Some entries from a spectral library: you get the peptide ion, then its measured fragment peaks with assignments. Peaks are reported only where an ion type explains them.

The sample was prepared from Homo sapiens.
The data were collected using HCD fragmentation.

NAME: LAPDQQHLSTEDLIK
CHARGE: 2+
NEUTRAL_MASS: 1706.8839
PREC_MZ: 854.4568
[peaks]
129.104=4 [y(1)-H2O]
130.087=6 [y(1)-NH3]
147.114=10 [y(1)]
157.135=4 [a(2)]
185.130=4 [b(2)]
213.089=4 [internal-PD]
260.199=7 [y(2)]
341.148=8 [internal-PDQ]
373.285=6 [y(3)]
469.210=6 [internal-PDQQ]
488.310=5 [y(4)]
525.272=2 [b(5)]
606.268=6 [internal-PDQQH]
617.357=2 [y(5)]
636.298=1 [b(6)-NH3]
647.353=5 [y(11)-H2O^2]
647.842=7 [y(11)-NH3^2]
653.332=2 [b(6)]
656.356=4 [y(11)^2]
668.318=7 [b(12)^2]
713.872=3 [y(12)^2]
718.407=4 [y(6)]
719.352=9 [internal-PDQQHL]
724.858=2 [b(13)^2]
753.386=5 [y(13)-H2O^2]
753.887=8 [y(13)-NH3^2]
762.395=100 [y(13)^2]
789.400=2 [y(14)-NH3^2]
790.395=5 [b(7)]
797.915=11 [y(14)^2]
805.437=15 [y(7)]
845.448=2 [parent-H2O^2]
903.477=4 [b(8)]
918.522=10 [y(8)]
990.501=1 [b(9)]
1055.582=14 [y(9)]
1166.612=3 [y(10)-NH3]
1183.649=4 [y(10)]
1335.620=6 [b(12)]
1426.718=2 [y(12)]
1448.713=5 [b(13)]
1523.785=4 [y(13)]
1561.791=2 [b(14)]
Certainty: very strong, 99%

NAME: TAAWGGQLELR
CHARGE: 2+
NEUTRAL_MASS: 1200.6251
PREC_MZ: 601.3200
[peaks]
145.097=27 [a(2)]
159.091=33 [imm W]
173.092=41 [b(2)]
175.118=7 [y(1)]
230.129=13 [internal-AW-CO]
244.129=16 [b(3)]
258.124=13 [internal-AW]
288.202=23 [y(2)]
301.130=1 [internal-WGG]
402.213=5 [a(4)]
417.244=6 [y(3)]
430.203=2 [b(4)]
471.242=2 [y(8)-NH3^2]
487.230=2 [b(5)]
530.328=11 [y(4)]
658.385=1 [y(5)]
715.409=21 [y(6)]
755.406=2 [y(7)-NH3]
772.430=100 [y(7)]
958.508=26 [y(8)]
1029.549=14 [y(9)]
Certainty: very strong, 99%

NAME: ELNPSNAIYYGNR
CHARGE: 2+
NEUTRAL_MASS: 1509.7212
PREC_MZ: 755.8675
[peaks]
157.097=3 [internal-PS-CO]
175.119=14 [y(1)]
185.092=5 [internal-PS]
212.103=5 [internal-NP]
215.139=25 [a(2)]
225.123=14 [b(2)-H2O]
228.134=4 [internal-LN]
243.133=17 [b(2)]
273.120=2 [internal-SNA]
281.124=6 [internal-NPS-H2O]
299.135=9 [internal-NPS]
339.166=15 [b(3)-H2O]
346.182=14 [y(3)]
357.176=8 [b(3)]
370.172=9 [internal-PSNA]
412.219=1 [internal-LNPS]
483.253=5 [internal-PSNAI]
509.246=23 [y(4)]
523.251=2 [b(5)-H2O]
577.783=22 [y(10)^2]
625.799=3 [y(11)-H2O^2]
626.294=5 [y(11)-NH3^2]
634.802=4 [y(11)^2]
638.280=2 [b(6)-NH3]
646.318=2 [internal-PSNAIY]
655.285=4 [y(5)-NH3]
672.309=56 [y(5)]
698.349=3 [a(7)]
708.325=9 [b(7)-H2O]
709.317=6 [b(7)-NH3]
726.337=2 [b(7)]
785.393=31 [y(6)]
856.430=31 [y(7)]
953.455=1 [y(8)-NH3]
970.472=27 [y(8)]
1040.485=3 [y(9)-NH3]
1136.536=3 [y(10)-H2O]
1137.536=8 [y(10)-NH3]
1154.558=100 [y(10)]
1251.575=1 [y(11)-NH3]
1268.600=15 [y(11)]
Certainty: very strong, 99%